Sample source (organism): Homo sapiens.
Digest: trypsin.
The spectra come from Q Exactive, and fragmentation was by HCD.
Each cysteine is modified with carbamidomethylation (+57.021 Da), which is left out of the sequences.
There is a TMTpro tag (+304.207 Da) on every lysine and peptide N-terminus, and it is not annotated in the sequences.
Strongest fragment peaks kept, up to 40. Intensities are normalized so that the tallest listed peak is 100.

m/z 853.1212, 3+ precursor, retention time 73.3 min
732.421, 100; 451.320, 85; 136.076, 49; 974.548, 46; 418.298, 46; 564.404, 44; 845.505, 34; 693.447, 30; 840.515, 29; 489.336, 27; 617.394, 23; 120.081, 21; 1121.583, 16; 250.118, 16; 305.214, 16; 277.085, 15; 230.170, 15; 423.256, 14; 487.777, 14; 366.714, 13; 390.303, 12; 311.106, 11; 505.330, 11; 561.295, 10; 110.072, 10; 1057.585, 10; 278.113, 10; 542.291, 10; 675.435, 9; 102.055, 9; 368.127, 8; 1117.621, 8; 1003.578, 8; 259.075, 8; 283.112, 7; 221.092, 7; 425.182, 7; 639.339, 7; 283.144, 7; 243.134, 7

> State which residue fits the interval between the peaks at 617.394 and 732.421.
The separation is 115.027, consistent with aspartate (D) at residue mass 115.027.

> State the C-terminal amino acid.
The residue is lysine (K).

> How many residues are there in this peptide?
A total of 16 residues.

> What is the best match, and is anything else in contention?
IAQDLEM(+15.99)YGVNYFEIK (99%)

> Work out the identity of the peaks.
732.421 -> b4, 451.320 -> y1, 136.076 -> imm(Y), 974.548 -> b6, 418.298 -> b1, 564.404 -> y2, 845.505 -> b5, 693.447 -> y3, 840.515 -> y4, 489.336 -> b2, 617.394 -> b3, 120.081 -> imm(F), 1121.583 -> b7, 250.118 -> int NY-CO, 305.214 -> whole tag, 277.085 -> int EM(+15.99), 390.303 -> a1, 311.106 -> int M(+15.99)Y, 1057.585 -> b7-CH4SO, 278.113 -> int NY, 675.435 -> y3-H2O, 102.055 -> imm(E), 368.127 -> int M(+15.99)YG, 1117.621 -> y6, 1003.578 -> y5, 259.075 -> int EM(+15.99)-H2O, 283.112 -> int M(+15.99)Y-CO, 221.092 -> int YG, 425.182 -> int NYF, 243.134 -> int LE

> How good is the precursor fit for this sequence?
Taking 853.1216 as the calculated m/z, the error equals -0.5 ppm.

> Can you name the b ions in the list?
b1, b2, b3, b4, b5, b6 and b7.

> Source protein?
Radixin (RDX, P35241), residues 194 to 209.

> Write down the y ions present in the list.
y1, y2, y3, y4, y5 and y6.